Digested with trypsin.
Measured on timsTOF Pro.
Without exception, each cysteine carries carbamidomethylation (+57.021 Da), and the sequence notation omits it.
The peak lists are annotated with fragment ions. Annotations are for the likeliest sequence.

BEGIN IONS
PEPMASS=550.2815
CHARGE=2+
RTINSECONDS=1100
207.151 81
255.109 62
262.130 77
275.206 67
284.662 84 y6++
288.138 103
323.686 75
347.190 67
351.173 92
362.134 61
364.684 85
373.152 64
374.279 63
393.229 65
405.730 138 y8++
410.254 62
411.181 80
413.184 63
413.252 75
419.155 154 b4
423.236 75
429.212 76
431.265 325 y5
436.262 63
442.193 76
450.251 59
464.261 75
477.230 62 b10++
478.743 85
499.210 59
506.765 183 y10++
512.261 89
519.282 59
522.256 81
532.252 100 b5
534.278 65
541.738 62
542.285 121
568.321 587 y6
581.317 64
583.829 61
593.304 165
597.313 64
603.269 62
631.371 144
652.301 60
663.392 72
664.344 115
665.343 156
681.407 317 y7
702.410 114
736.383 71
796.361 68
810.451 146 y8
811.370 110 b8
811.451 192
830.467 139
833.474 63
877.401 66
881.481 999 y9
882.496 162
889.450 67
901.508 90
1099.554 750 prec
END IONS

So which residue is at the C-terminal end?
The residue is lysine (K).

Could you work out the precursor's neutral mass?
1098.548 Da, obtained as 2 × (m/z − 1.00728).

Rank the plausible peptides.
{"SMAELHAAAAK": "very strong, 99%"}

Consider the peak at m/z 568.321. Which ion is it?
The identity of the m/z 568.321 peak is y6: the last 6 residues (HAAAAK), charge 1+.